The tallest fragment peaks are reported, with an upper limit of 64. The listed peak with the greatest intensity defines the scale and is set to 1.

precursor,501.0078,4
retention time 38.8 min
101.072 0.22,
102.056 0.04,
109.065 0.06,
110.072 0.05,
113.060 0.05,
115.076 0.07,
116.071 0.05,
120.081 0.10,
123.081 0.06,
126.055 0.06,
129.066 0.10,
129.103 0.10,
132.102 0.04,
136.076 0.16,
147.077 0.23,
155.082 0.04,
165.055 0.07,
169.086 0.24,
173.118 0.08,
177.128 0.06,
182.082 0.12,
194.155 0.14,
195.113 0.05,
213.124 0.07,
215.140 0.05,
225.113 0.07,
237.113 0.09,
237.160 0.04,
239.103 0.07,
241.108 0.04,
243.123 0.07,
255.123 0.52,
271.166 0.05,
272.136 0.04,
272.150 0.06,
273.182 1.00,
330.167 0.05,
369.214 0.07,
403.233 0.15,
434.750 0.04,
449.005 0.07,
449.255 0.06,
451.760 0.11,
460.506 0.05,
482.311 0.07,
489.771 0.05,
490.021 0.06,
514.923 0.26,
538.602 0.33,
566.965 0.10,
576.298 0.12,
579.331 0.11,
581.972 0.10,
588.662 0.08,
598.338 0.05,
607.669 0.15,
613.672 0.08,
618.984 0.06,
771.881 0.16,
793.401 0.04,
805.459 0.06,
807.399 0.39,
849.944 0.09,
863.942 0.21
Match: RDQKLSELDDRADALQAG (90%)
Molecular formula: C81H137N27O32
Calculated mass: 1999.9923 Da
Precursor mass error: +4.9 ppm
Neutral mass: 2000.002 Da
Assignments: 101.072 -> immonium Q, 102.056 -> immonium E, 129.066 -> y2-H2O, 147.077 -> y2, 272.136 -> b2, 330.167 -> internal LSE, 514.923 -> b13^3, 538.602 -> b14^3, 576.298 -> b15^3, 618.984 -> b16^3, 771.881 -> b13^2, 807.399 -> b14^2, 863.942 -> b15^2

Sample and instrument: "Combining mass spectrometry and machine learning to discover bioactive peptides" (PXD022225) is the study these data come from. Biological source: Mus musculus. Peptidome map of seven metabolically active mouse tissues (liver, muscle, ileum, brain, pancreas, epididymal and subcutaneous fat) from four diabetes-research mouse groups: leptin receptor-deficient db/db versus db/+ on C57BL/KS, and C57BL/6J on low-fat versus high-fat diet, with 12 animals per group. The data were used to train a machine learning model that ranks candidate bioactive peptides, some of which were then tested for function. Sample conditions: material: brain; strain: C57BL/KS; genotype: Lepr db/+; health: lean control; time: age 15 weeks. Protease treatment was omitted before the peptides were measured. The fragments were produced by HCD.